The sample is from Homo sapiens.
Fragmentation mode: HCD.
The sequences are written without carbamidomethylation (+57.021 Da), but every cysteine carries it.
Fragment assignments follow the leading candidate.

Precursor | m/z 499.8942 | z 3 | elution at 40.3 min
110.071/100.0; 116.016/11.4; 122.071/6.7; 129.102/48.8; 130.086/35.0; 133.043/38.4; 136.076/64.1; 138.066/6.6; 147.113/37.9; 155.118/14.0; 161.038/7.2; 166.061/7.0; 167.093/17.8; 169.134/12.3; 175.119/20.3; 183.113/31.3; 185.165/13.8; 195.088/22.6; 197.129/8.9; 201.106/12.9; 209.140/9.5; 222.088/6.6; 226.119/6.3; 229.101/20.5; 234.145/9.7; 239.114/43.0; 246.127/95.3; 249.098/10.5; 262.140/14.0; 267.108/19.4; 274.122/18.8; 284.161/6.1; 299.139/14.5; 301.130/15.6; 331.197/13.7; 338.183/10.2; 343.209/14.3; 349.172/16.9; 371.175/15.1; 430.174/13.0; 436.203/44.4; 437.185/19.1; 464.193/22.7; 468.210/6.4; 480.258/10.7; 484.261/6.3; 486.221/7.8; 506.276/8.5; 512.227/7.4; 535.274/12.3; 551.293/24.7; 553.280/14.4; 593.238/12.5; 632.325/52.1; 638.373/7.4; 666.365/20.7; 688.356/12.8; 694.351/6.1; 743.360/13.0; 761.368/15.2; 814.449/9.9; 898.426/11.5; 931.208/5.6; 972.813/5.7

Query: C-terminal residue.
K = lysine.

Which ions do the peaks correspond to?
* 110.07 = immonium H
* 246.13 = a2
* 136.08 = immonium Y
* 632.33 = y6
* 129.10 = y1-H2O
* 436.20 = y4
* 239.11 = int HE-CO
* 133.04 = a1
* 147.11 = y1
* 130.09 = y1-NH3
* 464.19 = int YYH
* 267.11 = int HE
* 437.19 = b3
* 274.12 = b2
* 349.17 = y3
* 301.13 = int YH
* 761.37 = y7
* 262.14 = y2
* 430.17 = int YHE
* 743.36 = y7-H2O
* 593.24 = int YYHE
* 535.27 = y5
* 169.13 = int PV-CO
* 898.43 = y8
* 249.10 = int HE-H2O
* 197.13 = int PV
* 486.22 = int PVSSD
* 284.16 = int PVS

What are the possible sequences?
CLYYHEPVSSDK, very strong

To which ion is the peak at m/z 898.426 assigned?
The peak at m/z 898.426 is y8: the last 8 residues (HEPVSSDK), charge 1+.